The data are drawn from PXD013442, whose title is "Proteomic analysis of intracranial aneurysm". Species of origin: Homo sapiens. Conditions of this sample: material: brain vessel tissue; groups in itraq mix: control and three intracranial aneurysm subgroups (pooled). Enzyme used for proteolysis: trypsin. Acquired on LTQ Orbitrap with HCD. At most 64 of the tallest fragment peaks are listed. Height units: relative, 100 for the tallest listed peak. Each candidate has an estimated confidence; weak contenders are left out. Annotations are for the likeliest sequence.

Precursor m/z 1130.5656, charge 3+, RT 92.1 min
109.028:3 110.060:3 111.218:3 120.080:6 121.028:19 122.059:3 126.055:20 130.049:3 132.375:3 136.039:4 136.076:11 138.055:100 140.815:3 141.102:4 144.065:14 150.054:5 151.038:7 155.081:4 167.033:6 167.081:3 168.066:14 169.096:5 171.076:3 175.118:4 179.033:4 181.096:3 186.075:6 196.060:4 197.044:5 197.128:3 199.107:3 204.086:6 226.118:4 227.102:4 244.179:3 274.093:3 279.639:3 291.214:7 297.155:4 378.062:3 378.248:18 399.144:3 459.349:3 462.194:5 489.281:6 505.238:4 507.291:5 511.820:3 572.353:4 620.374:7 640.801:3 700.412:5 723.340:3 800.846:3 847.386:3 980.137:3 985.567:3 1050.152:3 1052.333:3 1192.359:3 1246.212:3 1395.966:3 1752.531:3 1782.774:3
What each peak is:
y1 +K[+144.1021] 291.21
y2 +S 378.25
y3 +E 507.29
y4 +L 620.37
b1 +[+144.1021]-V 244.18
b4 +ITN 572.35
b5 +Q 700.41
y3-H2O 489.28
Imm-F 120.08
Imm-Y 136.08
Possible sequences:
- [+144.1021]-VITNQYNNPAGLYSSENISNFNNALESK[+144.1021], probability 0.90
Molecular formula: C142[13C]6H229N39[15N]2O50 | Mass error: -0.9 ppm | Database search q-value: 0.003 | Precursor neutral mass: 3388.675 Da